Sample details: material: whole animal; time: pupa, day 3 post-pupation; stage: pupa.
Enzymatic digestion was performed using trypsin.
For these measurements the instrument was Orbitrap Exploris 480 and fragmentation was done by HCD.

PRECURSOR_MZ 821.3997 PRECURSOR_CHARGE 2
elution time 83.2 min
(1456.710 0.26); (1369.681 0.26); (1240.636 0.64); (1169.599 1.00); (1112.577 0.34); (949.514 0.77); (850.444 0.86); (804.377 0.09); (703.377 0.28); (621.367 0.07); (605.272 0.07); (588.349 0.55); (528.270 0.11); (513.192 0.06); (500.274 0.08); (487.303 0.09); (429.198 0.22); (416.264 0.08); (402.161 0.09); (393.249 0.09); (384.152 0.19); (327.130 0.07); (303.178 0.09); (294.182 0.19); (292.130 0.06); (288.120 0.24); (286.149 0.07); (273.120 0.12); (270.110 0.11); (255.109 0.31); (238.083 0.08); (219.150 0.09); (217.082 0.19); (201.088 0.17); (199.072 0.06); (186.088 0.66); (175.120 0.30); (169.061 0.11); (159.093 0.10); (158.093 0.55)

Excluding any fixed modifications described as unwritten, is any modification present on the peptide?
No, none to report.

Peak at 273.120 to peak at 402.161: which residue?
The gap comes to 129.041. The residue that fits is glutamate (E), residue mass 129.043.

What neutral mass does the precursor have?
Applying (m/z − 1.00728) × 2 yields 1640.785 Da.

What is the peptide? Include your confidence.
{"NASEAGYVFDTALQR": 0.99}

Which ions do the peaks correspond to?
- y10, 1169.599
- y7, 850.444
- y8, 949.514
- b2, 186.088
- y11, 1240.636
- a2, 158.093
- y5, 588.349
- y9, 1112.577
- b3-H2O, 255.109
- y1, 175.120
- y6, 703.377
- y13, 1456.710
- y12, 1369.681
- internal ASE, 288.120
- b4-H2O, 384.152
- internal SE, 217.082
- internal EA, 201.088
- b3, 273.120
- internal ASE-H2O, 270.110
- b2-NH3, 169.061
- y2, 303.178
- y4, 487.303
- b4, 402.161
- y3, 416.264
- y2-NH3, 286.149
- internal SE-H2O, 199.072
- b6-NH3, 513.192
- internal AGY, 292.130